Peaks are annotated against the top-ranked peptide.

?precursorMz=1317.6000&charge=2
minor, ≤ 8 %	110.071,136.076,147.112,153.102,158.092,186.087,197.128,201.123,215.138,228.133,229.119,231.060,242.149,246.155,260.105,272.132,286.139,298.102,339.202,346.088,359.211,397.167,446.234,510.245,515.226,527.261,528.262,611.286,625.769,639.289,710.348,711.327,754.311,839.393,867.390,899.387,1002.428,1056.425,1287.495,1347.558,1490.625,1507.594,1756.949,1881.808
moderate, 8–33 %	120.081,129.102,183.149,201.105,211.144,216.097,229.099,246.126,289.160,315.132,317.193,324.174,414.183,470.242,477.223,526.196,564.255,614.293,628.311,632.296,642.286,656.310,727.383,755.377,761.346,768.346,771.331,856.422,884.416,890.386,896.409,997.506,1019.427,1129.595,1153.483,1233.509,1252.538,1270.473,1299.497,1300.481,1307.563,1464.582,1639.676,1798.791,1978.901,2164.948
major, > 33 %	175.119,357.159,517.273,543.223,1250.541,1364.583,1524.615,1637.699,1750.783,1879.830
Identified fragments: y1 (175.12), y2 (289.16), y4 (477.22), y5 (564.26), y6 (711.33), y7 (768.35), y8 (896.41), y9 (1056.43), y10 (1153.48), y11 (1250.54), y12 (1307.56), y13 (1364.58), y14 (1524.62), y15 (1637.70), y16 (1750.78), y17 (1879.83), y18 (1978.90), y20 (2164.95), b2 (211.14), b4 (470.24), b5 (527.26), b6 (656.31), b7 (755.38), b8 (884.42), b9 (997.51), y1-NH3 (158.09), y2-NH3 (272.13), y11-NH3 (1233.51), y13-NH3 (1347.56), y14-NH3 (1507.59), y23-NH3 2+ (1252.54), b3-H2O (324.17), b5-NH3 (510.25), b6-NH3 (639.29), b8-NH3 (867.39), a2 (183.15), a6 (628.31), a7 (727.38), a8 (856.42), int QG (186.09), int PM-CO (201.11), int EV-CO (201.12), int PM (229.10), int EV (229.12), int MQ (260.11), int GEV (286.14), int QGE (315.13), int PMQ (357.16), int PMQG (414.18), int PMQGE (543.22), imm. F (120.08)
Plausible peptides: {"LPMQGEVELLC[Carbamidomethyl]GGPPC[Carbamidomethyl]QGFSGMNR": "secure, 99%"}
Modifications: carbamidomethylation on C11 and carbamidomethylation on C16; Molecular formula: C110H176N32O35S4; Bond coverage: 20 of 23; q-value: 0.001; Residues the ladder does not order: L1-P2, M3-Q4, G21-M22

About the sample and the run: The study's record names Spodoptera frugiperda and Trichoplusia ni. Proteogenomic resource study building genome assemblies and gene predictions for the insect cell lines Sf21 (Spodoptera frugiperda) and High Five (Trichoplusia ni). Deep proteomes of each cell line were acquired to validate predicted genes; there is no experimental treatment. Conditions of this sample: strain: Sf21; material: cells; extract: tryptic peptides, high pH reversed-phase prefractionated; method: MaxQuant Andromeda peak list, HCD FTMS. Proteolysis: trypsin. Fragment peaks have been charge-reduced to 1+ wherever their charge could be determined.